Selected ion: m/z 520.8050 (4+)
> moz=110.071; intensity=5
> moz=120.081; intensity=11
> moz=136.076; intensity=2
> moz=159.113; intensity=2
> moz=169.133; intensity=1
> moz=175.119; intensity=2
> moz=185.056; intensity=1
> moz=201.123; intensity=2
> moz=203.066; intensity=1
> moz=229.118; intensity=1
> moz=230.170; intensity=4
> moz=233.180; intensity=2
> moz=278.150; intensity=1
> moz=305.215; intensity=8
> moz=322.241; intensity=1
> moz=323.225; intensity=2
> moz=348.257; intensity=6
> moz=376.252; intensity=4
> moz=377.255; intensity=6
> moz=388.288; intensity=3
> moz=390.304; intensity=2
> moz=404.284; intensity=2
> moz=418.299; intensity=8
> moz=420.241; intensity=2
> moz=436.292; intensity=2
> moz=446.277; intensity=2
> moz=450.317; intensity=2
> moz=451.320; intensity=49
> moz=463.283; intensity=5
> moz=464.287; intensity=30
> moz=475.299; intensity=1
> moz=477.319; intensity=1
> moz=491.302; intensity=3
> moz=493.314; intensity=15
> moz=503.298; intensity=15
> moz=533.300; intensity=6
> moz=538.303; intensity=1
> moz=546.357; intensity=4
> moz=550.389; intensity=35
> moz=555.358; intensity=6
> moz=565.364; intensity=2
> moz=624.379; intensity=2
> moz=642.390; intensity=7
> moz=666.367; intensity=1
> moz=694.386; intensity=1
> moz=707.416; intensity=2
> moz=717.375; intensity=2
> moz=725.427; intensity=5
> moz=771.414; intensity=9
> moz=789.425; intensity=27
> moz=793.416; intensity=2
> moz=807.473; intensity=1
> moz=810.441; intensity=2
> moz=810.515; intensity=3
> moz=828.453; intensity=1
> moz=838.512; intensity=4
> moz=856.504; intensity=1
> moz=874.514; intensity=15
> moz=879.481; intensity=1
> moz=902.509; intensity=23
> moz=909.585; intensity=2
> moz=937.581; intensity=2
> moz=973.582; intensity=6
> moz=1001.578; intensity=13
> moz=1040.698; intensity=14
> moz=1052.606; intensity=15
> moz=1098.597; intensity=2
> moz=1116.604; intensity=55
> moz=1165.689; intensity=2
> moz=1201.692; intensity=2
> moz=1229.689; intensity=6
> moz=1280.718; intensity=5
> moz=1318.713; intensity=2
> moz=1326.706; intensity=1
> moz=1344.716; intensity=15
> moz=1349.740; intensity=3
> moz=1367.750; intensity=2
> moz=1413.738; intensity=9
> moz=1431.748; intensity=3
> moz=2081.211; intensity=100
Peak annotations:
m/z 451.320: y1
m/z 550.389: y2
m/z 418.299: b1
m/z 555.358: b2
m/z 642.390: b3
m/z 789.425: b4
m/z 902.509: b5
m/z 1001.578: b6
m/z 1116.604: b7
m/z 1229.689: b8
m/z 1344.716: b9
m/z 1431.748: b10
m/z 624.379: b3-H2O
m/z 725.427: b4-CH4SO
m/z 771.414: b4-H2O
m/z 838.512: b5-CH4SO
m/z 937.581: b6-CH4SO
m/z 1052.606: b7-CH4SO
m/z 1098.597: b7-H2O
m/z 1165.689: b8-CH4SO
m/z 1280.718: b9-CH4SO
m/z 1326.706: b9-H2O
m/z 1367.750: b10-CH4SO
m/z 1413.738: b10-H2O
m/z 390.304: a1
m/z 874.514: a5
m/z 973.582: a6
m/z 1201.692: a8
m/z 185.056: internal DS-H2O
m/z 201.123: internal DL-CO
m/z 203.066: internal DS
m/z 229.118: internal DL
m/z 110.071: imm. H
m/z 305.215: intact tag
Ranking: {"[TMTpro]-LHSM[Oxidation]IVDLDSVVK[TMTpro]": 0.99}
PTMs: a TMTpro tag on the N-terminus, oxidation on M4 and a TMTpro tag on K13
Elemental formula: C80[13C]14H160N18[15N]4O27S
Share of listed intensity explained: 56%
Protein match: MICOS complex subunit Mic60 (Immt, Q3KR86)
Residues: 283-295
Order taken from the database: none

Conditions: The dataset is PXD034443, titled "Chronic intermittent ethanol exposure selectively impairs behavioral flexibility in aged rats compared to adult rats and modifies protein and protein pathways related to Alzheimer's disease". The sample originates from Rattus norvegicus. Recorded for this sample: material: hippocampus; time: young adult (8 weeks old at start); tmt mix: ethanol gavage and water gavage rats; fraction: 6. Protein digestion was performed with trypsin. Instrument of acquisition: Q Exactive HF.